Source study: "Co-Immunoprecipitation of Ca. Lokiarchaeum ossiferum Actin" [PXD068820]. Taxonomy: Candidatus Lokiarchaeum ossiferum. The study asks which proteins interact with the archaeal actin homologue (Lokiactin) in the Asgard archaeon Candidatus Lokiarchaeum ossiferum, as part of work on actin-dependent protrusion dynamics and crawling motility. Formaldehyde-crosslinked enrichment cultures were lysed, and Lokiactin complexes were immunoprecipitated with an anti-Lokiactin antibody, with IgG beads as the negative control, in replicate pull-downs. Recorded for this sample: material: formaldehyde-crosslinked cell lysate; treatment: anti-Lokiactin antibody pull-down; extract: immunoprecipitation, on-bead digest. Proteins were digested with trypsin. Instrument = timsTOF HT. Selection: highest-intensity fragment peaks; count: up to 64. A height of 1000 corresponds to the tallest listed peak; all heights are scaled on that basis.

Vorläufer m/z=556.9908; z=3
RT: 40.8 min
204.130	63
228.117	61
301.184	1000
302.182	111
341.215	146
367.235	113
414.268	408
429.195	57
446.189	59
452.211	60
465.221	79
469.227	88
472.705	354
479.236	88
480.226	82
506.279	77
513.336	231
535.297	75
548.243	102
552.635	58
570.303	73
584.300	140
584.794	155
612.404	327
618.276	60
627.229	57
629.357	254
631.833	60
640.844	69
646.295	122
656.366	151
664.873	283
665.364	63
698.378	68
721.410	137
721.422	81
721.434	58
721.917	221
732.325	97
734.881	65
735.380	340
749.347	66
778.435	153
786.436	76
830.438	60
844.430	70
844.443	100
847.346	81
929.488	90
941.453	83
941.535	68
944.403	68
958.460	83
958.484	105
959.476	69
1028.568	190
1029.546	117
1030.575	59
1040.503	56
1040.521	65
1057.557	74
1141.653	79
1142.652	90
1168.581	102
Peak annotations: 204.130 y2 +GK, 301.184 y3 +P, 414.268 y4 +I, 513.336 y5 +V, 612.404 y6 +V, 941.535 y9 +DDV, 629.357 y12²⁺ +TSK, 664.873 y13²⁺ +A, 721.422 y14²⁺ +L, 778.435 y15²⁺ +N, 341.215 b3 +LNL, 958.484 b9, 1057.557 b10 +V, 656.366 y13-NH3²⁺, 941.453 b9-NH3, 1040.521 b10-NH3, 570.303 b11-NH3²⁺, 1029.546 a10, 367.235 int. VIPG, 429.195 int. DDVV, 446.189 int. SKDD
Plausible peptides: {"LNLATSKDDVVVIPGK": "99%"}
Modifications: none
Theoretical neutral mass: 1667.9458 Da
Mass error: +2.9 ppm
Backbone bonds with an ion: 11 of 15
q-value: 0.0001
Protein: 50S ribosomal protein L18e (NEF87_004043, A0ABY6HW51)
Residues: 50-65
Taxon: Candidatus Lokiarchaeum
Measured neutral mass: 1667.951 Da